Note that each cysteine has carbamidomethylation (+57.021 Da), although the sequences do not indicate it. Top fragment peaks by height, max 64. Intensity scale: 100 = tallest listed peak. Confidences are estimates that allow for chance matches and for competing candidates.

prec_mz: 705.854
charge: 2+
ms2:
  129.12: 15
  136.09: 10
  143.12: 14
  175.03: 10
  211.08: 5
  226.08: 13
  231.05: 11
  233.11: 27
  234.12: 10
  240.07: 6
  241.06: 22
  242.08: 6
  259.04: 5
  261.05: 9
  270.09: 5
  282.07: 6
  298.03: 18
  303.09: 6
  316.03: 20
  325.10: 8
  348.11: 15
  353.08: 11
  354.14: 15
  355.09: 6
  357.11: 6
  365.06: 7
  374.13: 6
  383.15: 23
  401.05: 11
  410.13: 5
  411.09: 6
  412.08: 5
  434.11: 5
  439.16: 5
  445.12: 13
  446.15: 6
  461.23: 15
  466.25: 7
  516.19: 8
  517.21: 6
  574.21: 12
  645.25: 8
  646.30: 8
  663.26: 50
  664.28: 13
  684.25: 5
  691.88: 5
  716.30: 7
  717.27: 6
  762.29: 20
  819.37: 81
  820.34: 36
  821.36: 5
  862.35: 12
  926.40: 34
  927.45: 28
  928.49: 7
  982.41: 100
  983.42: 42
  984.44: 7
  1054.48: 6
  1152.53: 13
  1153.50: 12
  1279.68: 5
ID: EEGIYGVFAAAGAR
Confidence in the match: 99%
Elemental formula: C63H95N17O20
Calculated mass: 1409.6939 Da
Cleavages seen: 11 of 13
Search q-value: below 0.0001
From protein: Aconitate hydratase B (Tery_0664, Q118H1)
Position in protein: 739-752
Taxon: Trichodesmium erythraeum
Precursor neutral mass: 1409.693 Da
Order taken from the database: G12-A13
Labelled peaks: imm. Y (136.09) | y1 (175.03) | a2 (231.05) | b2-H2O (241.06) | b2 (259.04) | b3-H2O (298.03) | y3 (303.09) | b3 (316.03) | y4-NH3 (357.11) | y4 (374.13) | a4 (401.05) | y9²⁺ (410.13) | b4-H2O (411.09) | y5 (445.12) | y6 (516.19) | b5-H2O (574.21) | y7-H2O (645.25) | y7-NH3 (646.30) | y7 (663.26) | y7+i (664.28) | y8 (762.29) | y9 (819.37) | y9+i (820.34) | y10 (982.41) | y10+i (983.42) | y12 (1152.53) | y12+i (1153.50)

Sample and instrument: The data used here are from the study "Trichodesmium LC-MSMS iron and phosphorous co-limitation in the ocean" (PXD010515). The sample analysed here came from Trichodesmium erythraeum IMS101. Conditions of this sample: strain: IMS101. Digestion enzyme: trypsin. Spectra from Orbitrap Fusion. Expect fragment mass errors of up to 0.5 m/z.